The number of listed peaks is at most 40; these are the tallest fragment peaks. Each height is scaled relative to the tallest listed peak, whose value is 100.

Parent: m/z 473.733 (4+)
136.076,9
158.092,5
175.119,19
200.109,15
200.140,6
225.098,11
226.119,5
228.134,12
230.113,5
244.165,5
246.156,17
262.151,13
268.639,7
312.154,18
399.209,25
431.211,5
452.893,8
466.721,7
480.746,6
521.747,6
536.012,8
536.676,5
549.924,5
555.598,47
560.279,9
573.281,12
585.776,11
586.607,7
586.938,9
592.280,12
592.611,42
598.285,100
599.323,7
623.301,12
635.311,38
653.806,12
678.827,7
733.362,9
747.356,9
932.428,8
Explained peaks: nothing assigned
Proposed peptide: no reliable match
Observed mass: 1890.903 Da

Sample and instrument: Sample: Homo sapiens. Experimental condition: strain: SH-SY5Y; material: cells; genotype: stably expressing Tau minigene; treatment: GAPDH mRNA probe pull-down (control); extract: RNA antisense purification after UV crosslinking. Cleaved with trypsin. Instrument: Q Exactive HF (fragmentation by HCD).